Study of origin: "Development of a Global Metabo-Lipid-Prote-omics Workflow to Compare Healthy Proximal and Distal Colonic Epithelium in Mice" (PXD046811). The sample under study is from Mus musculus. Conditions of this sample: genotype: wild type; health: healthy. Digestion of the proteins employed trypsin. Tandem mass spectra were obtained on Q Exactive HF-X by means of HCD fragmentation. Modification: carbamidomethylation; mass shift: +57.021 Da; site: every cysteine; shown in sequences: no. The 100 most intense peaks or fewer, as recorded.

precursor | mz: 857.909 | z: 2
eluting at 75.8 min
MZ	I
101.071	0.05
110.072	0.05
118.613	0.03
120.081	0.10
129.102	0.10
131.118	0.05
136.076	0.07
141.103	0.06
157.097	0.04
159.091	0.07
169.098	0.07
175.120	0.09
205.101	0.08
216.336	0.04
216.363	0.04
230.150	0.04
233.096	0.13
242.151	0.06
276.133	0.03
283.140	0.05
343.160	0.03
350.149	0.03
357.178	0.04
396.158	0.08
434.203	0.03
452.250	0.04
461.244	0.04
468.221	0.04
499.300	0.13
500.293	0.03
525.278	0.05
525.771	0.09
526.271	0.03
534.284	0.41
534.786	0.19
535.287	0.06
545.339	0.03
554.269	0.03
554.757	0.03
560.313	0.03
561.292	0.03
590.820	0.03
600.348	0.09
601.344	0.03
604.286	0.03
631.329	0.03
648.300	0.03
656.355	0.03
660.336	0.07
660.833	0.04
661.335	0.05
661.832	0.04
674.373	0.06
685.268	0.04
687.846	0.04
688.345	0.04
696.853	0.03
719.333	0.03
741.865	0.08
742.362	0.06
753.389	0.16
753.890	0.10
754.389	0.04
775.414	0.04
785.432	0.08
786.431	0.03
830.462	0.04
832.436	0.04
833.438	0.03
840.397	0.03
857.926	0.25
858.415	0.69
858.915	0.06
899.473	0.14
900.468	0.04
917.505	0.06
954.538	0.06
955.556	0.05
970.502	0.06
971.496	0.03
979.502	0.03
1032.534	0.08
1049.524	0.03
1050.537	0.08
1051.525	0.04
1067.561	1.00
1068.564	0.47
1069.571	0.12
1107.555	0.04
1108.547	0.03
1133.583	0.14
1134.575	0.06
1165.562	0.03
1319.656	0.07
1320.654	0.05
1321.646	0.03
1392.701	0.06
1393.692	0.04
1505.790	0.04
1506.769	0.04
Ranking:
- TMYWTDSGLDKIER: almost certain
Elemental formula: C75H115N19O25S
Theoretical neutral mass: 1713.8032 Da
Matched intensity: 17%
Neutral mass: 1713.803 Da
Order not fixed by the main ion series: T1-M2, G8-D10, K11-E13
Fragment annotation:
- imm. Y, 136.076
- imm. W, 159.091
- y1, 175.120
- a2, 205.101
- b2, 233.096
- b3, 396.158
- y4, 545.339
- y11++, 660.336
- y11++ isotope, 660.833
- y11++ 2nd isotope, 661.335
- y11++ 3rd isotope, 661.832
- y12++, 741.865
- y12++ isotope, 742.362
- y7, 830.462
- y8, 917.505
- y9, 1032.534
- y10, 1133.583
- y11, 1319.656
- y11 isotope, 1320.654
- y11 2nd isotope, 1321.646
Probably co-isolated: TKTETITGFQVDAIPANGQTPVQR (3+, m/z 858.12): b2 230.150, y4 499.300, b5 561.292, y5 600.348, b6 674.373, b7 775.414, y7 785.432, b8 832.436, y8 899.473, y9 970.502, y10 1067.561, b13 1392.701, b14 1505.790